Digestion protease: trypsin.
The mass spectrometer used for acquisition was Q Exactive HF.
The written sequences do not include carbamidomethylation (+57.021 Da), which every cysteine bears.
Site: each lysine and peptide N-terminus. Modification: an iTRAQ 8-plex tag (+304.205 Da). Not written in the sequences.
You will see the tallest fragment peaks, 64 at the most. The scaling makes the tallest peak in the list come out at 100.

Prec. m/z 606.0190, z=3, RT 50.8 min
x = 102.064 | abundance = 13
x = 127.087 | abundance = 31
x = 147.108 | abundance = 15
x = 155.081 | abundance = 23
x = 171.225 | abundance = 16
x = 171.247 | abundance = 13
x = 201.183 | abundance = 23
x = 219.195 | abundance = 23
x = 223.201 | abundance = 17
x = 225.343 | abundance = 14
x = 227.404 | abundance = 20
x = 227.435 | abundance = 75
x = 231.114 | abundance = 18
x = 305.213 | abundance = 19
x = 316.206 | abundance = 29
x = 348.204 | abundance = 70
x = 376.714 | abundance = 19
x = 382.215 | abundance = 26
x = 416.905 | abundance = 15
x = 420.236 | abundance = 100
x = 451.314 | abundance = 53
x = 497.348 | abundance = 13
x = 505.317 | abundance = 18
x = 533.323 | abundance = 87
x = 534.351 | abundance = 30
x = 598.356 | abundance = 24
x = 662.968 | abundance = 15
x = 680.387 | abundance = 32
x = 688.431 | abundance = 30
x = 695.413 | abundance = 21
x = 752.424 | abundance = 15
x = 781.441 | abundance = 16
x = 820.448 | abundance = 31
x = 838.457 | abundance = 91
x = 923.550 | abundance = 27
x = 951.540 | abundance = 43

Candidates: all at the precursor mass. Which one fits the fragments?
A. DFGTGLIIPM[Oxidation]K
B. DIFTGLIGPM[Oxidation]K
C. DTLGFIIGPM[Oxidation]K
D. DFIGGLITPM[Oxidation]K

B
Series b and y, matched ions: 5 for A, 12 for B, 9 for C and 6 for D.

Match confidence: 99%
Annotation:
mz,ion
420.236,b1
838.457,b5
533.323,b2
348.204,y3(2+)
451.314,y1
951.540,b6
680.387,b3
127.087,internal GP-CO
820.448,b5-H2O
534.351,y2-CH4SO
316.206,y3-CH4SO(2+)
923.550,a6
598.356,y2
155.081,internal GP
695.413,y3
376.714,y4(2+)
305.213,cleaved tag
505.317,a2
781.441,b4
752.424,y4